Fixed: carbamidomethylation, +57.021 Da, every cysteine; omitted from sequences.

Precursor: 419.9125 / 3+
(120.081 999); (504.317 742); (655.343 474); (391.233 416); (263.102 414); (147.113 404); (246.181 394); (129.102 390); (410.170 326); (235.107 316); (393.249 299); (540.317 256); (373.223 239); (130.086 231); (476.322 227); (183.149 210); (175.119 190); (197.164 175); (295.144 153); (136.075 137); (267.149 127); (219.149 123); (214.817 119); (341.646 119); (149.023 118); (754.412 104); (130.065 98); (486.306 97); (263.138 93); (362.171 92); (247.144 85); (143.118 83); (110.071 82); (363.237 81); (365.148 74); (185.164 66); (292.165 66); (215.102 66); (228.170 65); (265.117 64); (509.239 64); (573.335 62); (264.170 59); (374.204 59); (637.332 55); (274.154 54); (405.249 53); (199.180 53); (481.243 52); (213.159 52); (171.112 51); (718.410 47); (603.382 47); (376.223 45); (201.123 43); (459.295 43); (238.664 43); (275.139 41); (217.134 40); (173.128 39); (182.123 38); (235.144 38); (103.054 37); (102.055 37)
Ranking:
1) KYVLVDFFVK	near certain, 99%
Precursor error: -1.0 ppm
Share of listed intensity explained: 81%
Order not fixed by the main ion series: K1-Y2
Assignments:
- F immonium, 120.081
- b_4, 504.317
- y_5, 655.343
- b_3, 391.233
- int. DF, 263.102
- y_1, 147.113
- y_2, 246.181
- y_1-H2O, 129.102
- int. DFF, 410.170
- int. DF-CO, 235.107
- y_3, 393.249
- y_4, 540.317
- b_3-H2O, 373.223
- y_1-NH3, 130.086
- a_4, 476.322
- int. FF, 295.144
- Y immonium, 136.075
- int. FF-CO, 267.149
- int. FV-CO, 219.149
- y_6, 754.412
- b_4-H2O, 486.306
- int. YV, 263.138
- int. VDF, 362.171
- int. FV, 247.144
- a_3, 363.237
- int. VL-CO, 185.164
- b_2, 292.165
- int. VD, 215.102
- y_2-H2O, 228.170
- int. VDFF, 509.239
- a_2, 264.170
- b_3-NH3, 374.204
- y_5-H2O, 637.332
- b_2-H2O, 274.154
- int. VL, 213.159
- b_6, 718.410
- b_5, 603.382
- y_3-NH3, 376.223
- b_2-NH3, 275.139
- int. YV-CO, 235.144

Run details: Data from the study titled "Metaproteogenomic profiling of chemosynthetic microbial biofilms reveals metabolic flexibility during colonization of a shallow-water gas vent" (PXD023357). Protease: trypsin.